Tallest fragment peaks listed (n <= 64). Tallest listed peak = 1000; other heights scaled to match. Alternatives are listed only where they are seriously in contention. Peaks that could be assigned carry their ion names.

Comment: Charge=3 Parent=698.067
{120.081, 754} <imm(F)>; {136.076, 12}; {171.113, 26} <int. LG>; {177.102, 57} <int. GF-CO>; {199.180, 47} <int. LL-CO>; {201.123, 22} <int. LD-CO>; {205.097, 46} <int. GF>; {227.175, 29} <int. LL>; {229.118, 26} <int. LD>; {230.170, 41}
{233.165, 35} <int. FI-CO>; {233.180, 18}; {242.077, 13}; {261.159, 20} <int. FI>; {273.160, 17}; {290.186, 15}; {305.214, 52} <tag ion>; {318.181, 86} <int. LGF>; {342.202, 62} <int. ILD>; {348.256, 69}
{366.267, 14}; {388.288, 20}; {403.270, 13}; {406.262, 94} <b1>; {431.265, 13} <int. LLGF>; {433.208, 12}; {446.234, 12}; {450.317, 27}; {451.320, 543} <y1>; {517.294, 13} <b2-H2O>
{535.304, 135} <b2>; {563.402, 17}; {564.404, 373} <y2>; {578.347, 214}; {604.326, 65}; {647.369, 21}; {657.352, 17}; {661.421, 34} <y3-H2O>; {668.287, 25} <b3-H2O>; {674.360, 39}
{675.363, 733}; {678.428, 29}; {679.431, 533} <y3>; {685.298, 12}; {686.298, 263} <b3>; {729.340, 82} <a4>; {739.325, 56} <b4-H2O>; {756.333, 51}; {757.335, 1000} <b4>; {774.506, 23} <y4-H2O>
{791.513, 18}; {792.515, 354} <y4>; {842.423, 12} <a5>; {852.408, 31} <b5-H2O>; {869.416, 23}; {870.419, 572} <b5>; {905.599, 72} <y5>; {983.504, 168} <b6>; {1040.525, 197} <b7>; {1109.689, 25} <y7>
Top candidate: (+304.21)-TEC(+47.98)ALLGFILDLK(+304.21)
Probability correct: 0.45
Other possibilities: (+304.21)-TEC(+47.98)ALLGFLLDLK(+304.21) - 0.45
Neutral mass: 2091.179 Da

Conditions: The biological material was derived from Rattus norvegicus. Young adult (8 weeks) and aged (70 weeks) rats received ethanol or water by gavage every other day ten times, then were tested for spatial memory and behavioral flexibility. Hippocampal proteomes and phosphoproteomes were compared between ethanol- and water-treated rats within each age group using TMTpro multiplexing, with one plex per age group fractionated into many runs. Experimental condition: material: hippocampus; time: young adult (8 weeks old at start); tmt mix: ethanol gavage and water gavage rats; fraction: 12. For digestion, trypsin was used. The mass spectrometer used for acquisition was Q Exactive HF.